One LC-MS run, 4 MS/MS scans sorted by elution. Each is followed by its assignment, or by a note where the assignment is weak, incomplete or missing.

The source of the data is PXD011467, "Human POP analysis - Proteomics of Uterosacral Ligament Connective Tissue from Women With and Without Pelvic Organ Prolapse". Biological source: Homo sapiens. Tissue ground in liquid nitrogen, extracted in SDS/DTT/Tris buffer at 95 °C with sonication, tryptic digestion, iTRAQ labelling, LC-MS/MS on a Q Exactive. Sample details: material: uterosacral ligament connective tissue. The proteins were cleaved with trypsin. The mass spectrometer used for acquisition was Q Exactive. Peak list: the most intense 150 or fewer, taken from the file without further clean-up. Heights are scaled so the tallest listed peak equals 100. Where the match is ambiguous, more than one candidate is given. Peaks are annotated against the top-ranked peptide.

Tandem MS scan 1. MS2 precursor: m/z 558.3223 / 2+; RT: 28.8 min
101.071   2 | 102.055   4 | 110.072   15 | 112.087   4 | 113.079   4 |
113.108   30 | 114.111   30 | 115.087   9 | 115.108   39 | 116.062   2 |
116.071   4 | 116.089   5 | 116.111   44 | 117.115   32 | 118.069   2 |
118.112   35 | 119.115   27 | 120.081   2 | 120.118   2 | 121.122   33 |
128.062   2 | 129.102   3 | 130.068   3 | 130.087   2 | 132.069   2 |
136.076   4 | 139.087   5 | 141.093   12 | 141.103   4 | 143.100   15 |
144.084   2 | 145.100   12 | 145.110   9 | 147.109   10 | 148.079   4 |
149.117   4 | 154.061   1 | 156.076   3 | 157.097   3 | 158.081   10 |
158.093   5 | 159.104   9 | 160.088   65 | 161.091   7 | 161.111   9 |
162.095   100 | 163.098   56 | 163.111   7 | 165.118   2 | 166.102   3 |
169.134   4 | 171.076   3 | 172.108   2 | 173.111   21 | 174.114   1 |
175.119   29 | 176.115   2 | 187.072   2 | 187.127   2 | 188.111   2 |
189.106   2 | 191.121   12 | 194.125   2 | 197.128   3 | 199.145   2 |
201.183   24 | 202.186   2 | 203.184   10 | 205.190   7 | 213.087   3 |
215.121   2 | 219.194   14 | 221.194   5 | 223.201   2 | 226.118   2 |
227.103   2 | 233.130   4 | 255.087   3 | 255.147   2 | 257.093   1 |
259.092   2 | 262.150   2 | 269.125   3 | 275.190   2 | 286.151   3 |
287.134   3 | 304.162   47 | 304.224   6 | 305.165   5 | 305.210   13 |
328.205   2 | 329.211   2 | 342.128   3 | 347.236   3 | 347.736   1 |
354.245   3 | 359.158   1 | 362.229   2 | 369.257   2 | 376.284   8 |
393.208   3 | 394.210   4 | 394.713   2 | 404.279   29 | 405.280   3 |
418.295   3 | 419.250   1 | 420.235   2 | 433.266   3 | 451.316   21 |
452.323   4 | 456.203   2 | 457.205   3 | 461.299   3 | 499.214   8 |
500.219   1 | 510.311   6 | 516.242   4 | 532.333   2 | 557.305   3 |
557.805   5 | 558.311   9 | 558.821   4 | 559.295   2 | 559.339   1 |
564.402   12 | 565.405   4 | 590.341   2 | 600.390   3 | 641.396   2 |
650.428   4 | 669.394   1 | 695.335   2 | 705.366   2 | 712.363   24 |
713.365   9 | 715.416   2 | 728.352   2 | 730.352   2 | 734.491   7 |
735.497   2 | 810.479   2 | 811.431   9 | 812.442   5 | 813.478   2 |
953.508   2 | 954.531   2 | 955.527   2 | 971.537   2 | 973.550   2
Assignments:
- y1, 175.119
- y2, 304.162
- y4, 516.242
- y6, 712.363
- b1, 404.279
- y1-NH3, 158.093
- y2-H2O, 286.151
- y2-NH3, 287.134
- y4-NH3, 499.214
- y6-NH3, 695.335
- a1, 376.284
- internal PDE, 342.128
- Imm-E, 102.055
- Imm-R-NH3, 112.087
- reporter ion, 113.108
- reporter ion, 114.111
- reporter ion, 115.108
- reporter ion, 116.111
- reporter ion, 117.115
- reporter ion, 118.112
- reporter ion, 119.115
- reporter ion, 120.118
- reporter ion, 121.122
- y2 iso1, 305.165
- b1 iso1, 405.280
- y4-NH3 iso1, 500.219
- y6 iso1, 713.365
Ranked matches:
- [iTRAQ8plex]-VPVPDER, probability 60%
- something else, probability 40%

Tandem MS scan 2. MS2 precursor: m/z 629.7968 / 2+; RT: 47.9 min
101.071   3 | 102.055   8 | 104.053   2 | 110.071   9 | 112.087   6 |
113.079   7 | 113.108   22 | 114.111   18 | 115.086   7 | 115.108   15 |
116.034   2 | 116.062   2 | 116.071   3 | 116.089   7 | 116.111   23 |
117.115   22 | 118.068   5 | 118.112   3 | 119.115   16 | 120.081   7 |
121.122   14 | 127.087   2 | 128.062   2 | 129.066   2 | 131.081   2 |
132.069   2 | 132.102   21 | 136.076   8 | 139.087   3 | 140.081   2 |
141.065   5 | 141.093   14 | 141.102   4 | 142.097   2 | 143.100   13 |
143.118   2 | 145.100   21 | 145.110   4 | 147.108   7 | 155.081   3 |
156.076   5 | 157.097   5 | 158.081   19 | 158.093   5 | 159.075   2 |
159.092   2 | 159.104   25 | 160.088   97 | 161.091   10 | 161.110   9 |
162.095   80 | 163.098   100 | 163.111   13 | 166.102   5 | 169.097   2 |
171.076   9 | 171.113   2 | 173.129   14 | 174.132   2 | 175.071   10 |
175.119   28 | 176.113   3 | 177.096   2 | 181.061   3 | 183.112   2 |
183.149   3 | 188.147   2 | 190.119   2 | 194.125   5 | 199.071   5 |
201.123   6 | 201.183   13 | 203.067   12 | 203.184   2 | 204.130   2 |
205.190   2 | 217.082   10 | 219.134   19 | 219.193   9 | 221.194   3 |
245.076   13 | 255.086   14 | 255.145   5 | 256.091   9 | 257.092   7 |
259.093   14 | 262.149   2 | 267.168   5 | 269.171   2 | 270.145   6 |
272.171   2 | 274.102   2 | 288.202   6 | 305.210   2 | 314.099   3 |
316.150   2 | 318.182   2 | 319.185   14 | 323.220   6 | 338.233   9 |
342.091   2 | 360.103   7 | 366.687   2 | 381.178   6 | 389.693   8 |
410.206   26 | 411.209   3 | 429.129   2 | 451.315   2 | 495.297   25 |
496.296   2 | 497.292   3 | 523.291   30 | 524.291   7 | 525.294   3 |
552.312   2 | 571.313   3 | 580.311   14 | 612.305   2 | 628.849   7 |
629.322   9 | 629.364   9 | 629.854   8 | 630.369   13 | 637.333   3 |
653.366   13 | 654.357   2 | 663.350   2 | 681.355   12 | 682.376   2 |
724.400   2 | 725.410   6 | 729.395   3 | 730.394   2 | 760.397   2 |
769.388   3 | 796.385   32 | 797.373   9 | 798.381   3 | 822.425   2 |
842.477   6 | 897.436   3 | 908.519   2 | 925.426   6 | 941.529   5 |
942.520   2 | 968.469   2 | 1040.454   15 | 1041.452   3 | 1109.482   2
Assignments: none made
Ranked matches: not identified

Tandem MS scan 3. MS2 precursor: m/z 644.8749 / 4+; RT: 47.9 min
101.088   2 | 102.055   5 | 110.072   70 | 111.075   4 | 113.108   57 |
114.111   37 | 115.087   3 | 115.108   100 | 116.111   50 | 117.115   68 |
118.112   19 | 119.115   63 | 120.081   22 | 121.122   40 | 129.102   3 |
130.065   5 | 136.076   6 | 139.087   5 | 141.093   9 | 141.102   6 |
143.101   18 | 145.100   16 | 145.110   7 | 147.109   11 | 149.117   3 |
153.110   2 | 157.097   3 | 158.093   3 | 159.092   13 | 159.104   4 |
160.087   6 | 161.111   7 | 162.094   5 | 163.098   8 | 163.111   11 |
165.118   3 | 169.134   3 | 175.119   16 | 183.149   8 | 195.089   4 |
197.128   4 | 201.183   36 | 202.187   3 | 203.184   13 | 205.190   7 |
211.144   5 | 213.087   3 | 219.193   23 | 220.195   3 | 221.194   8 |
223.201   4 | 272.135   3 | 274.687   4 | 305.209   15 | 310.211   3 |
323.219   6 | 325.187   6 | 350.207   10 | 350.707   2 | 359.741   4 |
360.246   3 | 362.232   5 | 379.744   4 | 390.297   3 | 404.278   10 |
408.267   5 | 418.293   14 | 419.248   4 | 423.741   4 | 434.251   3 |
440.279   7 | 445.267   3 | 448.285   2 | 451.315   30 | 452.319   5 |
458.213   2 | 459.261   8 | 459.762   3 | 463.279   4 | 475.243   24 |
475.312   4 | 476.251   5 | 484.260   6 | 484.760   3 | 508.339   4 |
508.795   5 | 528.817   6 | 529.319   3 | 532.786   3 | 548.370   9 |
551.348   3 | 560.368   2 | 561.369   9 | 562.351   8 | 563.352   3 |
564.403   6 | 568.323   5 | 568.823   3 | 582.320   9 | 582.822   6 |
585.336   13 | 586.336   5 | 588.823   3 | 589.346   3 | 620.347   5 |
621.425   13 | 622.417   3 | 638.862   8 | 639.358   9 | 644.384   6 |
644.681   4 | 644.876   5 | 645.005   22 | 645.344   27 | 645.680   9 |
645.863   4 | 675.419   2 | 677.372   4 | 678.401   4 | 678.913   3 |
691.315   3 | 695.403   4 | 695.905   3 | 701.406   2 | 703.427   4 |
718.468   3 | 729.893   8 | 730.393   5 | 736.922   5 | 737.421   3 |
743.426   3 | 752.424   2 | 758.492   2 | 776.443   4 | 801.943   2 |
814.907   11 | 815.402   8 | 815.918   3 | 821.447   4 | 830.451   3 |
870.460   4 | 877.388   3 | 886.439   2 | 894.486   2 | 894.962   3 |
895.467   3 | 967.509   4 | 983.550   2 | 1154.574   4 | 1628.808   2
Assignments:
- y1, 451.315
- y2, 548.370
- y2²⁺, 274.687
- b1, 404.278
- b2, 475.312
- b4, 701.406
- b5, 830.451
- b6, 967.509
- b6²⁺, 484.260
- b7²⁺, 532.786
- precursor⁴⁺, 644.876
- Imm-E, 102.055
- Imm-H, 110.072
- whole tag, 305.209
- reporter ion, 113.108
- reporter ion, 114.111
- reporter ion, 115.108
- reporter ion, 116.111
- reporter ion, 117.115
- reporter ion, 118.112
- reporter ion, 119.115
- reporter ion, 121.122
- Imm-H iso1, 111.075
- y1 iso1, 452.319
- b6²⁺ iso1, 484.760
Ranked matches:
- [iTRAQ8plex]-VAPEEHPILLTEAPLNPK[iTRAQ8plex], probability 55%
- something else, probability 45%

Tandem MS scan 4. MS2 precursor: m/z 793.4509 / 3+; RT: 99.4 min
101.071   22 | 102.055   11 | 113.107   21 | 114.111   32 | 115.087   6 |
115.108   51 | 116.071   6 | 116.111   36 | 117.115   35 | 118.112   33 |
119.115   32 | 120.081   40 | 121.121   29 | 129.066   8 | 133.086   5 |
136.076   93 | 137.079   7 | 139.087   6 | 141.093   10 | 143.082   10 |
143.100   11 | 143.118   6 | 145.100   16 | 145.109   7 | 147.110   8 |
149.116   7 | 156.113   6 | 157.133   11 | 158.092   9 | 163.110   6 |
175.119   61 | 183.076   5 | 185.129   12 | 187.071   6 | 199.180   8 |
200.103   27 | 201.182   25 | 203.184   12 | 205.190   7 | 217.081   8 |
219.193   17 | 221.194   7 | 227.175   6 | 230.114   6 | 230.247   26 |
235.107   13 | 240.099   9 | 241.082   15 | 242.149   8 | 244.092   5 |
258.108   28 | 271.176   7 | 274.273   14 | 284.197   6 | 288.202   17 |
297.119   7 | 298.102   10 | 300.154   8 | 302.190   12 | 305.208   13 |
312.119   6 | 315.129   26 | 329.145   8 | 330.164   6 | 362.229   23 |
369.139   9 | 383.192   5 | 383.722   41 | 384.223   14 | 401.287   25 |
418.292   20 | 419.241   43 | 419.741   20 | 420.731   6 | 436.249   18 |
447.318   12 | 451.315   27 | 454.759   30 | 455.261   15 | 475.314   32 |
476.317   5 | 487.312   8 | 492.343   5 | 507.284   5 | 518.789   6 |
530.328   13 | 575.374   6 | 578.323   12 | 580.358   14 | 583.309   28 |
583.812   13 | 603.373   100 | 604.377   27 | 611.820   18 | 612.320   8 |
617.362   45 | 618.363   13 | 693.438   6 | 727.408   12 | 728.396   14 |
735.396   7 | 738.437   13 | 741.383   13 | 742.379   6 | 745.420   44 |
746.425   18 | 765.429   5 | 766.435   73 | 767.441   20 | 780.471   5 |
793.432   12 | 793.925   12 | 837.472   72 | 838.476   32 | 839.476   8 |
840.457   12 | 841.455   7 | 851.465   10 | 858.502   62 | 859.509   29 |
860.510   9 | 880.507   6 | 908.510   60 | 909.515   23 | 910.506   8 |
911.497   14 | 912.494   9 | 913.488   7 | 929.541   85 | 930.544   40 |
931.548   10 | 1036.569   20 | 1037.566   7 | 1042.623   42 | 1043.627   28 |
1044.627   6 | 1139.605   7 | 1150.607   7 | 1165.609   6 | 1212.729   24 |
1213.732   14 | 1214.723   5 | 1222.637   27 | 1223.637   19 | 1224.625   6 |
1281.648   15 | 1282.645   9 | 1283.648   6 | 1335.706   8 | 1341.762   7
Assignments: none made
Ranked matches: unidentified